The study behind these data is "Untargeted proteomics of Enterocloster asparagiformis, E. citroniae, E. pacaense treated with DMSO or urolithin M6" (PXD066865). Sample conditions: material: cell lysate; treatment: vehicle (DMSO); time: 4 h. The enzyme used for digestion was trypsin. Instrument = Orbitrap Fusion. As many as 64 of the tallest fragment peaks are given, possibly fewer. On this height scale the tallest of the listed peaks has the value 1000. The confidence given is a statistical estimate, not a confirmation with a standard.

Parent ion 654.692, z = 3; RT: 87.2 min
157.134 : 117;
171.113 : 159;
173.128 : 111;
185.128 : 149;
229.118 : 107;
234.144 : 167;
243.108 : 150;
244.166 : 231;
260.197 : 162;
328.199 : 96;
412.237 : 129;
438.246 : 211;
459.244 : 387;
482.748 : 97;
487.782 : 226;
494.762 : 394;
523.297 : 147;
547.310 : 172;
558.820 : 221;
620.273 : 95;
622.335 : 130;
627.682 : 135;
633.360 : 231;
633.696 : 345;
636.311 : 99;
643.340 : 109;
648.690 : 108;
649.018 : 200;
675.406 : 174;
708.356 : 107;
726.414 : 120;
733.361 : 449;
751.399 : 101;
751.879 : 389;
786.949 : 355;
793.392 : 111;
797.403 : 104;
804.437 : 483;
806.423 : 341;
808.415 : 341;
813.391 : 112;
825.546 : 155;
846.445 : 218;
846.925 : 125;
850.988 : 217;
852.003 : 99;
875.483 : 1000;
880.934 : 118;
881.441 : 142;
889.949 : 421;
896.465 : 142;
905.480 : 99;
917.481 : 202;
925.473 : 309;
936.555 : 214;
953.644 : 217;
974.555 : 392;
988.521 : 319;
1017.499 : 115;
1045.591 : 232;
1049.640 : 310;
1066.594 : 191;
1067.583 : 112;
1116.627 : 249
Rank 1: M(ox)NKTELIAAVAEKAELSK (confidence 0.99)
Modifications: oxidation on M1 | Explained intensity: 58% | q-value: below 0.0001
Matched peaks: 157.134 IA-CO internal, 171.113 AV internal, 185.128 IA internal, 234.144 y2, 438.246 y8^2, 459.244 b8^2, 487.782 y9^2, 494.762 b9^2, 523.297 y10^2, 547.310 y5, 558.820 y11^2, 620.273 b5, 633.360 precursor-CH4SO^3, 633.696 precursor-CH4SO^3 13C, 648.690 precursor-H2O^3, 649.018 precursor-NH3^3, 675.406 y6, 733.361 b6, 786.949 y15^2, 804.437 y7, 808.415 b15^2, 846.445 b7, 850.988 y16^2, 875.483 y8, 917.481 b8, 974.555 y9, 988.521 b9, 1045.591 y10, 1116.627 y11